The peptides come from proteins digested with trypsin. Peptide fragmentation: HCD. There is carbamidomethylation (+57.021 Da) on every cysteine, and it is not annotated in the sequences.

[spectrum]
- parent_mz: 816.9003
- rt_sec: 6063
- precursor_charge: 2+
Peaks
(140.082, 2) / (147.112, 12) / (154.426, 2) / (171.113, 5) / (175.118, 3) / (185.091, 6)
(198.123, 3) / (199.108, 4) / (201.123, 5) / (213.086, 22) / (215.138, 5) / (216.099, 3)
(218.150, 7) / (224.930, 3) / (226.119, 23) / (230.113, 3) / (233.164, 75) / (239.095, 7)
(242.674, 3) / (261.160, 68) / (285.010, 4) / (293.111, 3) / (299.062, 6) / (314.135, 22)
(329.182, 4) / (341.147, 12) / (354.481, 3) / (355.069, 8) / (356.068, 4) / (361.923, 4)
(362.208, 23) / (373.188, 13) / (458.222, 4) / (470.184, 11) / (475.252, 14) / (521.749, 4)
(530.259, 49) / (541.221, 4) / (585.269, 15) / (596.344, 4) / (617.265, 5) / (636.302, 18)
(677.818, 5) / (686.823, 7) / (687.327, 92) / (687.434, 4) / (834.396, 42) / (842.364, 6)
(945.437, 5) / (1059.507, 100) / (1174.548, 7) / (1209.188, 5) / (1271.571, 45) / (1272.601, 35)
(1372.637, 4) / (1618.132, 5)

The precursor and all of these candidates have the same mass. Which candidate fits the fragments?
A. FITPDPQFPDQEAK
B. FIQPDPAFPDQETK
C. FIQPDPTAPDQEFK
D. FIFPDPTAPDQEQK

A fits best. Per candidate, the matched b and y ions number 14 for A, 4 for B, 5 for C and 4 for D.

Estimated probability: 0.99
Peak identities: y9+ at 1059.507; y6+ at 687.327; a2+ at 233.164; b2+ at 261.160; y9++ at 530.259; y11+ at 1271.571; y7+ at 834.396; int. PQ at 226.119; b3+ at 362.208; int. TPD at 314.135; int. PD at 213.086; y11++ at 636.302; int. PDPQF at 585.269; y4+ at 475.252; int. PQF at 373.188; y1+ at 147.112; int. DPQ at 341.147; int. PDQE at 470.184; y10+ at 1174.548; y2+ at 218.150; y12++ at 686.823; int. PD-CO at 185.091; y8-NH3+ at 945.437; y2-NH3+ at 201.123; int. TP-CO at 171.113; int. IT at 215.138; y12-H2O++ at 677.818; y12+ at 1372.637; int. PDQEA at 541.221; y9-NH3++ at 521.749; y4-NH3+ at 458.222; y3-H2O+ at 329.182; int. TP at 199.108; int. PQ-CO at 198.123